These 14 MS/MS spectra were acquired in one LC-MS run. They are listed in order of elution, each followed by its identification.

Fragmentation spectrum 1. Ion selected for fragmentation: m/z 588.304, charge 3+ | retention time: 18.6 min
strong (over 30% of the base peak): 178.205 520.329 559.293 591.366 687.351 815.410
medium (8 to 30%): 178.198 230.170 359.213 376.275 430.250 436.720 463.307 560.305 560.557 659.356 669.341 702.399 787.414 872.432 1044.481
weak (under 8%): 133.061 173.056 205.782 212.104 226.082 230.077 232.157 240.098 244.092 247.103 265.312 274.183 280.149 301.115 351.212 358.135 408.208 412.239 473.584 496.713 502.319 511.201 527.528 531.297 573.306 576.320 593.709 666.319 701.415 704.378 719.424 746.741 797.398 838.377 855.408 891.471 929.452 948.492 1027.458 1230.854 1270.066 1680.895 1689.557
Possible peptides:
1) (tmt)-EAEQQGGDQAGSK(tmt) (very high, 99%)
Molecular formula: C66[13C]8H121N19[15N]2O28; Explained intensity: 74%
What each peak is:
m/z 520.329: y3
m/z 591.366: y4
m/z 559.293: b3
m/z 687.351: b4
m/z 815.410: b5
m/z 376.275: y1
m/z 463.307: y2
m/z 1044.481: b8
m/z 430.250: b2
m/z 872.432: b6
m/z 702.399: y5-NH3
m/z 659.356: a4
m/z 230.170: tag ion
m/z 359.213: b1
m/z 787.414: a5
m/z 669.341: b4-H2O
m/z 719.424: y5
m/z 929.452: b7
m/z 891.471: y7
m/z 230.077: internal GGD
m/z 351.212: y5-H2O^2+
m/z 531.297: a3
m/z 173.056: internal GD
m/z 412.239: b2-H2O
m/z 701.415: y5-H2O
m/z 244.092: internal DQ
m/z 855.408: b6-NH3
m/z 1027.458: b8-NH3
m/z 502.319: y3-H2O
m/z 358.135: internal QGGD
m/z 301.115: internal GDQ
m/z 797.398: b5-H2O
m/z 948.492: y8
m/z 232.157: y2^2+

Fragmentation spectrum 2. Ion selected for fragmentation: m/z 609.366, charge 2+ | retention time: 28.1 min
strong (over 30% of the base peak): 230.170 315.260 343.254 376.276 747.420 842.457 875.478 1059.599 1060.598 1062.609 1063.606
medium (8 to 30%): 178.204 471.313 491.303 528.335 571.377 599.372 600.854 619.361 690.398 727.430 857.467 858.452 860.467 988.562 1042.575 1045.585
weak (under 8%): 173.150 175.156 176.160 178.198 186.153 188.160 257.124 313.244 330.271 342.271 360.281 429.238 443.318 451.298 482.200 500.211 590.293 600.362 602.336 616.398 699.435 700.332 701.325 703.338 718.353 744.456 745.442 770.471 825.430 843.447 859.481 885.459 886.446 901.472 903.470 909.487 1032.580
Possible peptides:
1) (tmt)-IQGAQDK(tmt) (very high, 99%)
Molecular formula: C47[13C]8H94N12[15N]2O16; Explained intensity: 61%
What each peak is:
m/z 230.170: tag ion
m/z 376.276: y1
m/z 842.457: b6
m/z 875.478: y6
m/z 747.420: y5
m/z 343.254: b1
m/z 315.260: a1
m/z 858.452: y6-NH3
m/z 471.313: b2
m/z 599.372: b4
m/z 619.361: y3
m/z 491.303: y2
m/z 727.430: b5
m/z 528.335: b3
m/z 600.854: precursor-NH3^2+
m/z 690.398: y4
m/z 857.467: y6-H2O
m/z 571.377: a4
m/z 443.318: a2
m/z 602.336: y3-NH3
m/z 699.435: a5
m/z 600.362: precursor-H2O^2+
m/z 825.430: b6-NH3
m/z 429.238: y6-H2O^2+
m/z 257.124: internal QGA

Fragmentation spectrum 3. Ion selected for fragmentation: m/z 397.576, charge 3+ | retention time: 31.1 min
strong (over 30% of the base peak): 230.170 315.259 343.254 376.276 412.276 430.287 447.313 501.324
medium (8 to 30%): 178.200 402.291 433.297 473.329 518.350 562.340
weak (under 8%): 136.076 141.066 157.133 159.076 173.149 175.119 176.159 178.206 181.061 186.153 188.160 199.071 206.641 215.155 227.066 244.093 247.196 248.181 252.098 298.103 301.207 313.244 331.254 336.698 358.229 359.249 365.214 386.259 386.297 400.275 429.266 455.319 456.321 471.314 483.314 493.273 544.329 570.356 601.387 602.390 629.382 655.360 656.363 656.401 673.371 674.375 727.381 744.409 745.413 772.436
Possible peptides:
1) (tmt)-ISAQDAK(tmt) (very high, 98%)
Molecular formula: C46[13C]8H93N11[15N]2O16; Explained intensity: 77%
What each peak is:
m/z 376.276: y1
m/z 230.170: tag ion
m/z 430.287: b2
m/z 343.254: b1
m/z 447.313: y2
m/z 412.276: b2-H2O
m/z 501.324: b3
m/z 315.259: a1
m/z 473.329: a3
m/z 562.340: y3
m/z 402.291: a2
m/z 159.076: internal SA
m/z 483.314: b3-H2O
m/z 744.409: b5
m/z 629.382: b4
m/z 544.329: y3-H2O
m/z 673.371: y4-NH3
m/z 727.381: b5-NH3
m/z 244.093: internal QD
m/z 141.066: internal SA-H2O
m/z 359.249: y1-NH3
m/z 336.698: y4-H2O^2+
m/z 601.387: a4

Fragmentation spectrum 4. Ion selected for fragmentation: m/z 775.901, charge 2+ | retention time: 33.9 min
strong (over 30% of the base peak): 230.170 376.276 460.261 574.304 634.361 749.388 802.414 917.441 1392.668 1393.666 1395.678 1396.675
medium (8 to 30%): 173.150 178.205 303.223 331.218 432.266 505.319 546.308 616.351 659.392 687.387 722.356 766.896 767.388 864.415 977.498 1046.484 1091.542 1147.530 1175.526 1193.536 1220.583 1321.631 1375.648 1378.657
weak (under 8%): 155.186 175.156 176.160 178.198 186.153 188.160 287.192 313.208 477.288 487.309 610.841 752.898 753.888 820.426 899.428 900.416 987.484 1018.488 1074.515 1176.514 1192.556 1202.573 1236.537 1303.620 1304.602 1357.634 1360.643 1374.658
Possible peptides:
1) (tmt)-TENLDDEEK(tmt) (very high, 99%)
Molecular formula: C59[13C]8H109N13[15N]2O26; Explained intensity: 66%
What each peak is:
m/z 230.170: tag ion
m/z 917.441: b6
m/z 802.414: b5
m/z 634.361: y3
m/z 749.388: y4
m/z 376.276: y1
m/z 574.304: b3
m/z 460.261: b2
m/z 1175.526: b8
m/z 864.415: y5
m/z 1046.484: b7
m/z 505.319: y2
m/z 331.218: b1
m/z 1091.542: y7
m/z 767.388: precursor-NH3^2+
m/z 977.498: y6
m/z 766.896: precursor-H2O^2+
m/z 1220.583: y8
m/z 687.387: b4
m/z 659.392: a4
m/z 303.223: a1
m/z 432.266: a2
m/z 546.308: a3
m/z 1147.530: a8
m/z 616.351: y3-H2O
m/z 1202.573: y8-H2O
m/z 1018.488: a7
m/z 1074.515: y7-NH3
m/z 899.428: b6-H2O
m/z 900.416: b6-NH3
m/z 487.309: y2-H2O

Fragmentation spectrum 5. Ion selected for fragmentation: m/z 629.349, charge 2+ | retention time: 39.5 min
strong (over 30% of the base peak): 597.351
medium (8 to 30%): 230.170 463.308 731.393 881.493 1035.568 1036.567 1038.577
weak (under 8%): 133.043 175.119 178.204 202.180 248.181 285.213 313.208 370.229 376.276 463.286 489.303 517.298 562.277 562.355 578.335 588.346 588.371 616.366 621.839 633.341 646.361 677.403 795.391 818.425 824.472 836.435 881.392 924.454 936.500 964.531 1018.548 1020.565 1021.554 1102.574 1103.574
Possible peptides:
1) (tmt)-M(ox)GFVDSK(tmt) (very high, 99%)
Molecular formula: C50[13C]8H94N10[15N]2O16S; Explained intensity: 66%
What each peak is:
m/z 597.351: precursor-CH4SO^2+
m/z 463.308: y2
m/z 731.393: b5-CH4SO
m/z 230.170: tag ion
m/z 881.493: y6
m/z 578.335: y3
m/z 376.276: y1
m/z 517.298: b3-CH4SO
m/z 677.403: y4
m/z 616.366: b4-CH4SO
m/z 824.472: y5
m/z 370.229: b2-CH4SO
m/z 818.425: b6-CH4SO
m/z 795.391: b5

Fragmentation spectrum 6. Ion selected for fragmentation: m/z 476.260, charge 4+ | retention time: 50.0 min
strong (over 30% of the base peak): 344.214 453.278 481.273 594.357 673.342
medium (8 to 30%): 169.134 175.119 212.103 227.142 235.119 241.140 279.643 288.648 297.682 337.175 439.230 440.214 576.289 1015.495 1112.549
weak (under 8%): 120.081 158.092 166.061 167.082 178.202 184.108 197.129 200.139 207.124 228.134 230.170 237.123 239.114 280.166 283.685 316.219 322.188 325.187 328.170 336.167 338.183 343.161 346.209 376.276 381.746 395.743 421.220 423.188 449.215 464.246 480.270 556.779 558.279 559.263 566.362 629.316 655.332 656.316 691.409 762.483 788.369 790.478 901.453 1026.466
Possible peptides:
1) (tmt)-NHLPVPNLDPHTYR (very high, 99%)
Molecular formula: C83[13C]4H133N24[15N]O23; Explained intensity: 90%
What each peak is:
m/z 673.342: y5
m/z 481.273: b2
m/z 344.214: b1
m/z 453.278: a2
m/z 594.357: b3
m/z 212.103: internal PN
m/z 169.134: internal PV-CO
m/z 439.230: y3
m/z 235.119: internal PH
m/z 440.214: internal PNLD
m/z 576.289: y4
m/z 288.648: y4^2+
m/z 337.175: y5^2+
m/z 1112.549: y9
m/z 241.140: b2^2+
m/z 1015.495: y8
m/z 175.119: y1
m/z 297.682: b3^2+
m/z 279.643: y4-H2O^2+
m/z 788.369: y6
m/z 230.170: tag ion
m/z 790.478: b5
m/z 566.362: a3
m/z 656.316: y5-NH3
m/z 325.187: internal PNL
m/z 901.453: y7
m/z 184.108: internal PN-CO
m/z 328.170: y5-H2O^2+
m/z 316.219: a1
m/z 338.183: y2
m/z 691.409: b4
m/z 228.134: internal NL
m/z 655.332: y5-H2O
m/z 346.209: b4^2+
m/z 762.483: a5
m/z 556.779: y9^2+
m/z 197.129: internal PV
m/z 207.124: internal PH-CO
m/z 200.139: internal NL-CO
m/z 558.279: y4-H2O
m/z 343.161: internal NLD
m/z 395.743: b5^2+
m/z 559.263: y4-NH3
m/z 239.114: internal HT
m/z 464.246: b2-NH3
m/z 336.167: internal PHT
m/z 421.220: y3-H2O
m/z 158.092: y1-NH3

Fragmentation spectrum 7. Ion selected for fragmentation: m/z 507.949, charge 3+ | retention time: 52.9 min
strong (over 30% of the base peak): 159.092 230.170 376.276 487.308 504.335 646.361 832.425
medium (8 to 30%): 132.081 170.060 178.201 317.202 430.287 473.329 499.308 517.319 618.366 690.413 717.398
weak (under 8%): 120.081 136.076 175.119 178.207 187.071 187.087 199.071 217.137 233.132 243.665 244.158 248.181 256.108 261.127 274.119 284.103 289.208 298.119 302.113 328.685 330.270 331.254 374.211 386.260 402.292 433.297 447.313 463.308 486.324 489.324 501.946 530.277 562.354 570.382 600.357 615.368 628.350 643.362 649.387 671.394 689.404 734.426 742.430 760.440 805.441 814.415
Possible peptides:
1) (tmt)-SLSEADWQK(tmt) (very high, 99%)
Molecular formula: C62[13C]8H110N14[15N]2O21; Explained intensity: 80%
What each peak is:
m/z 832.425: b6
m/z 376.276: y1
m/z 159.092: W immonium
m/z 504.335: y2
m/z 646.361: b4
m/z 487.308: y2-NH3
m/z 230.170: tag ion
m/z 517.319: b3
m/z 430.287: b2
m/z 717.398: b5
m/z 618.366: a4
m/z 317.202: b1
m/z 499.308: b3-H2O
m/z 690.413: y3
m/z 274.119: internal DW-CO
m/z 814.415: b6-H2O
m/z 402.292: a2
m/z 486.324: y2-H2O
m/z 628.350: b4-H2O
m/z 244.158: y2-NH3^2+
m/z 489.324: a3
m/z 805.441: y4
m/z 289.208: a1
m/z 689.404: a5
m/z 501.946: precursor-H2O^3+
m/z 187.071: internal AD
m/z 302.113: internal DW

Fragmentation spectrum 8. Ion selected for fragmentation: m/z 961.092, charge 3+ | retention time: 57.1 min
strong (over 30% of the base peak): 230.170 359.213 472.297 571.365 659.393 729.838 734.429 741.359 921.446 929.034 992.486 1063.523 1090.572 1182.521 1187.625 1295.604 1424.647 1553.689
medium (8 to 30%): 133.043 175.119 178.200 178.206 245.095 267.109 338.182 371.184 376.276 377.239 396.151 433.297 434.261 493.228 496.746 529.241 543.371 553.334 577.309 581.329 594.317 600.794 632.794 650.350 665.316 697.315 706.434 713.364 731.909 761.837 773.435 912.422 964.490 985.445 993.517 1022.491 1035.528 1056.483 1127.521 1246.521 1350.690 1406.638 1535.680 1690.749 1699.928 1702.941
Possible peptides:
1) (tmt)-FGFC(cam)PM(ox)AAHEEIC(cam)TTNEGVM(ox)YR (very high, 99%)
Molecular formula: C120[13C]4H186N31[15N]O39S4; Explained intensity: 44%
What each peak is:
m/z 741.359: b4
m/z 1063.523: b8-CH4SO
m/z 1182.521: y10-CH4SO
m/z 230.170: tag ion
m/z 1553.689: y13-CH4SO
m/z 1295.604: y11-CH4SO
m/z 1424.647: y12-CH4SO
m/z 992.486: b7-CH4SO
m/z 921.446: y8-CH4SO
m/z 581.329: b3
m/z 1127.521: b8
m/z 1022.491: y9-CH4SO
m/z 713.364: a4
m/z 1690.749: y14-CH4SO
m/z 577.309: y5-CH4SO
m/z 632.794: b9^2+
m/z 175.119: y1
m/z 1056.483: b7
m/z 697.315: b10^2+
m/z 985.445: b6
m/z 1246.521: y10
m/z 761.837: b11^2+
m/z 377.239: b1
m/z 553.334: a3
m/z 434.261: b2
m/z 493.228: y8^2+
m/z 133.043: C(cam) immonium
m/z 338.182: y2

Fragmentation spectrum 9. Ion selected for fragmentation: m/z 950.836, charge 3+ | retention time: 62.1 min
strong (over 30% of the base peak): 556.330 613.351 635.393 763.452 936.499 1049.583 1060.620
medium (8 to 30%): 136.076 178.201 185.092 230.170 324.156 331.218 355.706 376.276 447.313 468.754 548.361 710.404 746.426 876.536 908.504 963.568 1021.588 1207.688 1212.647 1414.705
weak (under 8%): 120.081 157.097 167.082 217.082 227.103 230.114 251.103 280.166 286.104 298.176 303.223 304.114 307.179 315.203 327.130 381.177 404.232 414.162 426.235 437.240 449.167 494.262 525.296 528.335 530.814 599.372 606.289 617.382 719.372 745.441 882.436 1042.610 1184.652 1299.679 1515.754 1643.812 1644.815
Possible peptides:
1) (tmt)-TPQGPPEIYSDTQFPSLQSTAK(tmt) (very high, 99%)
Molecular formula: C122[13C]8H202N28[15N]2O41; Explained intensity: 91%
What each peak is:
m/z 1060.620: y8
m/z 936.499: b7
m/z 613.351: b4
m/z 635.393: y4
m/z 1049.583: b8
m/z 763.452: y5
m/z 556.330: b3
m/z 376.276: y1
m/z 548.361: y3
m/z 447.313: y2
m/z 331.218: b1
m/z 1212.647: b9
m/z 230.170: tag ion
m/z 136.076: Y immonium
m/z 1207.688: y9
m/z 963.568: y7
m/z 876.536: y6
m/z 1021.588: a8
m/z 324.156: internal PPE
m/z 746.426: y5-NH3
m/z 908.504: a7
m/z 1414.705: b11
m/z 185.092: internal PS
m/z 710.404: b5
m/z 1042.610: y8-H2O
m/z 426.235: internal PSLQ
m/z 381.177: internal GPPE
m/z 280.166: internal PSL-H2O
m/z 606.289: internal PQGPPE
m/z 528.335: a3
m/z 230.114: internal TQ
m/z 745.441: y5-H2O
m/z 1644.815: b13 M+1
m/z 167.082: internal PS-H2O
m/z 1299.679: b10
m/z 303.223: a1
m/z 286.104: internal SDT-H2O
m/z 120.081: F immonium
m/z 227.103: internal PE
m/z 530.814: y8^2+
m/z 437.240: internal PPEI
m/z 304.114: internal SDT
m/z 1515.754: b12
m/z 1643.812: b13
m/z 217.082: internal DT
m/z 157.097: internal PS-CO
m/z 1184.652: a9
m/z 298.176: internal PSL
m/z 251.103: internal YS
m/z 617.382: y4-H2O

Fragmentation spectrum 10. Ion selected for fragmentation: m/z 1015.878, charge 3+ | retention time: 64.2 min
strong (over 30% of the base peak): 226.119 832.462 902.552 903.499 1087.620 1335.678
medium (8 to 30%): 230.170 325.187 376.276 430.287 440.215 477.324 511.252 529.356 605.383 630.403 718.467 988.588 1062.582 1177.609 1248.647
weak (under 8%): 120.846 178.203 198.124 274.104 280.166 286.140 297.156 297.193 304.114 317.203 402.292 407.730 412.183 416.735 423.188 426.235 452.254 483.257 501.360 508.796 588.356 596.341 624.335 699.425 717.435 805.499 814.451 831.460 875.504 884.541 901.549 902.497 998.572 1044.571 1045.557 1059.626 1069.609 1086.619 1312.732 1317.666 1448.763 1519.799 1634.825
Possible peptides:
1) (tmt)-SIVTSDALAPQVDAISADC(cam)PSLQTK(tmt) (very high, 99%)
Molecular formula: C125[13C]8H223N31[15N]2O45S; Explained intensity: 92%
What each peak is:
m/z 1087.620: b9
m/z 903.499: b7
m/z 832.462: b6
m/z 902.552: y6
m/z 226.119: internal PQ
m/z 1335.678: y10
m/z 440.215: internal PQVD
m/z 1062.582: y7
m/z 529.356: b3
m/z 605.383: y3
m/z 477.324: y2
m/z 1177.609: y8
m/z 1248.647: y9
m/z 376.276: y1
m/z 511.252: internal PQVDA
m/z 325.187: internal PQV
m/z 630.403: b4
m/z 430.287: b2
m/z 230.170: tag ion
m/z 718.467: y4
m/z 805.499: y5
m/z 717.435: b5
m/z 1448.763: y11
m/z 198.124: internal PQ-CO
m/z 317.203: b1
m/z 588.356: y3-NH3
m/z 1634.825: y13
m/z 875.504: a7
m/z 1059.626: a9
m/z 1317.666: y10-H2O
m/z 1069.609: b9-H2O
m/z 402.292: a2
m/z 1519.799: y12
m/z 814.451: b6-H2O
m/z 1045.557: y7-NH3
m/z 998.572: b8-H2O
m/z 884.541: y6-H2O
m/z 699.425: b5-H2O
m/z 624.335: internal PQVDAI
m/z 1312.732: b11
m/z 1044.571: y7-H2O
m/z 274.104: internal SDA
m/z 426.235: internal PSLQ
m/z 297.156: internal APQ
m/z 286.140: internal VDA
m/z 304.114: internal TSD
m/z 501.360: a3

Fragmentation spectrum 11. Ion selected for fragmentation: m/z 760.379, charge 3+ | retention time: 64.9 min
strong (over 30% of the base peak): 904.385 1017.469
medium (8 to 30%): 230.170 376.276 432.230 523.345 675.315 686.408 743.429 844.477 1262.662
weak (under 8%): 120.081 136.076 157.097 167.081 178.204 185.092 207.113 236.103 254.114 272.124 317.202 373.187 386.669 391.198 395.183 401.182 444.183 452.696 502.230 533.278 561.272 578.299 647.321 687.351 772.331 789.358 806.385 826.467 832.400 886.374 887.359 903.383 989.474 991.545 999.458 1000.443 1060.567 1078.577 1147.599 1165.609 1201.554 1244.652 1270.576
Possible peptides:
1) (tmt)-SDENNDLPSSFTGYFK(tmt) (very high, 99%)
Molecular formula: C96[13C]8H153N21[15N]2O34; Explained intensity: 92%
What each peak is:
m/z 904.385: b6
m/z 1017.469: b7
m/z 743.429: y4
m/z 523.345: y2
m/z 844.477: y5
m/z 376.276: y1
m/z 686.408: y3
m/z 1262.662: y9
m/z 432.230: b2
m/z 675.315: b4
m/z 230.170: tag ion
m/z 254.114: internal PSS-H2O
m/z 561.272: b3
m/z 991.545: y6
m/z 887.359: b6-NH3
m/z 989.474: a7
m/z 789.358: b5
m/z 120.081: F immonium
m/z 1078.577: y7
m/z 1165.609: y8
m/z 185.092: internal PS
m/z 136.076: Y immonium
m/z 167.081: internal PS-H2O
m/z 886.374: b6-H2O
m/z 272.124: internal PSS
m/z 157.097: internal PS-CO
m/z 1000.443: b7-NH3
m/z 317.202: b1
m/z 1270.576: b10-H2O
m/z 1244.652: y9-H2O
m/z 533.278: a3
m/z 772.331: b5-NH3
m/z 1147.599: y8-H2O
m/z 1060.567: y7-H2O
m/z 999.458: b7-H2O
m/z 826.467: y5-H2O
m/z 647.321: a4
m/z 1201.554: b9

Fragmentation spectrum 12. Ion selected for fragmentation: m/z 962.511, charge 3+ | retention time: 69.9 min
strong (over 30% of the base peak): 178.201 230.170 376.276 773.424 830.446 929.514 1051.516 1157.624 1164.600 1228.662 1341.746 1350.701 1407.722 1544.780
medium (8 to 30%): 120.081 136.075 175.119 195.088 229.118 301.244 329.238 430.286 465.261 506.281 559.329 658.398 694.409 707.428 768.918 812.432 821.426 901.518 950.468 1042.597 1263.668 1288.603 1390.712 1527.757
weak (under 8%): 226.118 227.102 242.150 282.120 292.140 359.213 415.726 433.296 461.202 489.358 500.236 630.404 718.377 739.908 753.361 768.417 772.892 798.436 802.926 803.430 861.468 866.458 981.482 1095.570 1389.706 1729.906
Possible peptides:
1) (tmt)-VTEVDGVLDALHGSVLTEGQYQAVR (very high, 99%)
Molecular formula: C123[13C]4H206N33[15N]O42; Explained intensity: 79%
What each peak is:
m/z 1407.722: y13
m/z 830.446: b6
m/z 929.514: b7
m/z 1228.662: b10
m/z 1164.600: y10
m/z 1157.624: b9
m/z 773.424: b5
m/z 1051.516: y9
m/z 230.170: tag ion
m/z 1544.780: y14
m/z 1350.701: y12
m/z 1341.746: b11
m/z 821.426: y7
m/z 1263.668: y11
m/z 950.468: y8
m/z 658.398: b4
m/z 559.329: b3
m/z 195.088: internal HG
m/z 175.119: y1
m/z 901.518: a7
m/z 1042.597: b8
m/z 329.238: b1
m/z 136.075: Y immonium
m/z 229.118: internal EV
m/z 301.244: a1
m/z 768.918: b13^2+ M+1
m/z 1390.712: y13-H2O M+1
m/z 812.432: b6-H2O
m/z 430.286: b2
m/z 1527.757: y14-NH3
m/z 803.430: b14-H2O^2+ M+1
m/z 768.417: b13^2+
m/z 282.120: internal HGS
m/z 802.926: b14-H2O^2+
m/z 739.908: b12^2+
m/z 1389.706: y13-H2O
m/z 861.468: b15^2+
m/z 772.892: y14^2+
m/z 630.404: a4

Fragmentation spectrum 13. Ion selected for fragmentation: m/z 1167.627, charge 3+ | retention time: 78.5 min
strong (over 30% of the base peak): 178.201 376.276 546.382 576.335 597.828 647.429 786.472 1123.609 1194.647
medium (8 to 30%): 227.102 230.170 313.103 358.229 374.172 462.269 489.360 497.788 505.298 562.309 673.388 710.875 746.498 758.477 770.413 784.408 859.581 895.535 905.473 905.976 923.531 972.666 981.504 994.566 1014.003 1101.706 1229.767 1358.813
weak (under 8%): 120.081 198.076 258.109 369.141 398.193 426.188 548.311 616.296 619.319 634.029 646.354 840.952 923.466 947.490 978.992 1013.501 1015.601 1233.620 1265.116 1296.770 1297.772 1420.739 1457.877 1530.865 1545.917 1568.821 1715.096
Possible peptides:
1) (tmt)-QFAPIHAEAPEFIEM(ox)SVEQEILVTGIK(tmt) (very high, 99%)
Molecular formula: C154[13C]8H256N34[15N]2O47S; Explained intensity: 79%
What each peak is:
m/z 647.429: y4
m/z 376.276: y1
m/z 597.828: b9^2+
m/z 786.472: b5
m/z 546.382: y3
m/z 1194.647: b9
m/z 576.335: b3
m/z 1123.609: b8
m/z 859.581: y6
m/z 746.498: y5
m/z 230.170: tag ion
m/z 562.309: b8^2+
m/z 923.531: b6
m/z 462.269: b6^2+
m/z 994.566: b7
m/z 710.875: b11^2+
m/z 972.666: y7
m/z 489.360: y2
m/z 905.976: b14^2+ M+1
m/z 758.477: a5
m/z 784.408: b12^2+
m/z 505.298: b2
m/z 1358.813: y10
m/z 1101.706: y8
m/z 905.473: b14^2+
m/z 497.788: b7^2+
m/z 374.172: internal PEF
m/z 895.535: a6
m/z 358.229: b1
m/z 1229.767: y9
m/z 227.102: internal PE
m/z 1014.003: b16-NH3^2+
m/z 673.388: b4
m/z 120.081: F immonium
m/z 840.952: b13^2+
m/z 258.109: internal EQ
m/z 1457.877: y11
m/z 646.354: b10^2+
m/z 1013.501: b16-H2O^2+
m/z 1420.739: b11
m/z 1265.116: b20^2+
m/z 616.296: internal PEFIE
m/z 978.992: b15^2+
m/z 619.319: internal PIHAEA

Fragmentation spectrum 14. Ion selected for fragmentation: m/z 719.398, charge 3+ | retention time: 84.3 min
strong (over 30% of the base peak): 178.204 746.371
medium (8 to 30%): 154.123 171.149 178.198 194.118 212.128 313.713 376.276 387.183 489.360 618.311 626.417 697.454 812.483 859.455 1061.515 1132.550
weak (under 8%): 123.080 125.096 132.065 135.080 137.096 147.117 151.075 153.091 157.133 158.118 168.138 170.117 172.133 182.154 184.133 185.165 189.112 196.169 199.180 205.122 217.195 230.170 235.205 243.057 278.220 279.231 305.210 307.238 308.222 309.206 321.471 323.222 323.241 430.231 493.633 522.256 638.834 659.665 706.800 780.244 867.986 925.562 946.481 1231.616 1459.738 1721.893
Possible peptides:
1) (tmt)-IC(cam)DQISDAVLDAHLK(tmt) (very high, 99%)
Molecular formula: C88[13C]8H160N22[15N]2O29S; Explained intensity: 34%
What each peak is:
m/z 746.371: b4
m/z 489.360: y2
m/z 1061.515: b7
m/z 1132.550: b8
m/z 376.276: y1
m/z 812.483: y5
m/z 618.311: b3
m/z 313.713: y3^2+
m/z 697.454: y4
m/z 859.455: b5
m/z 626.417: y3
m/z 230.170: tag ion
m/z 925.562: y6
m/z 1231.616: b9
m/z 1459.738: b11
m/z 946.481: b6

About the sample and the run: The biological material was derived from Mus musculus. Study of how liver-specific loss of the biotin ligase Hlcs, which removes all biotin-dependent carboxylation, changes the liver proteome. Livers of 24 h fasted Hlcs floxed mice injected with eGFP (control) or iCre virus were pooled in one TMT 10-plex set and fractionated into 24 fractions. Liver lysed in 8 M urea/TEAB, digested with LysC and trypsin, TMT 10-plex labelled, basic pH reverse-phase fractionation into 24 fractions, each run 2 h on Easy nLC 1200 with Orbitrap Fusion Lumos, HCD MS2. Experimental condition: run type: fraction series; material: liver; genotype: Hlcs floxed; time: 24 h fasted; tmt mix: eGFP-injected control and iCre-injected Hlcs liver knockout; fraction: 3. Digestion of the proteins employed trypsin. Measured on Orbitrap Fusion Lumos (HCD).